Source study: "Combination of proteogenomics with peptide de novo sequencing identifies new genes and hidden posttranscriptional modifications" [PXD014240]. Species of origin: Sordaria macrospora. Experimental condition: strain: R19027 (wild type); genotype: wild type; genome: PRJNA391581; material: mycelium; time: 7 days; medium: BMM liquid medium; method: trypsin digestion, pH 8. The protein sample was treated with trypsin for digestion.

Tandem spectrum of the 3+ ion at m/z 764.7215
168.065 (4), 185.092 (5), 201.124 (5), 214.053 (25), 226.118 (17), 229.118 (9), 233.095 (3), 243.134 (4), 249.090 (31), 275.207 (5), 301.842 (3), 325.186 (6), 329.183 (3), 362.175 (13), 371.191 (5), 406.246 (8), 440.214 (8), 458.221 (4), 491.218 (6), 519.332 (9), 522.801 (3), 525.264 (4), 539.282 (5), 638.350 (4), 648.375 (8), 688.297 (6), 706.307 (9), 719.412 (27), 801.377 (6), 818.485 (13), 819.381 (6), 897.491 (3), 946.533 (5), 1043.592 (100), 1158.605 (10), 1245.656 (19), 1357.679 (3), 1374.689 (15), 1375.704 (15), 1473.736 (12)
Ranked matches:
* TM(ox)LEQSLVESDPQVAEIMKK, very high
Chemical formula: C97H166N24O35S2 | Calculated monoisotopic mass: 2291.1389 Da | Precursor error: +1.6 ppm | Matched intensity: 90% | Source protein: Serine hydroxymethyltransferase (SMACR_03713, A0A8S9A4H1) | Residues: 92-111 | Neutral mass: 2291.143 Da | Residues whose order the peaks leave open: T1-M2, Q5-S6
Annotation: b2-CH4SO = 185.092, internal SL = 201.124, internal PQ = 226.118, internal VE = 229.118, internal LE = 243.134, b2 = 249.090, y2 = 275.207, internal PQV = 325.186, internal QSL = 329.183, b3 = 362.175, internal LEQ = 371.191, y3 = 406.246, internal DPQV = 440.214, internal LEQS = 458.221, b4 = 491.218, y4 = 519.332, internal PQVAE = 525.264, internal PQVAEI = 638.350, y5 = 648.375, b6-H2O = 688.297, b6 = 706.307, y6 = 719.412, b7-H2O = 801.377, y7 = 818.485, b7 = 819.381, y8 = 946.533, y9 = 1043.592, y10 = 1158.605, y11 = 1245.656, y12-NH3 = 1357.679, y12 = 1374.689, y12 isotope = 1375.704, y13 = 1473.736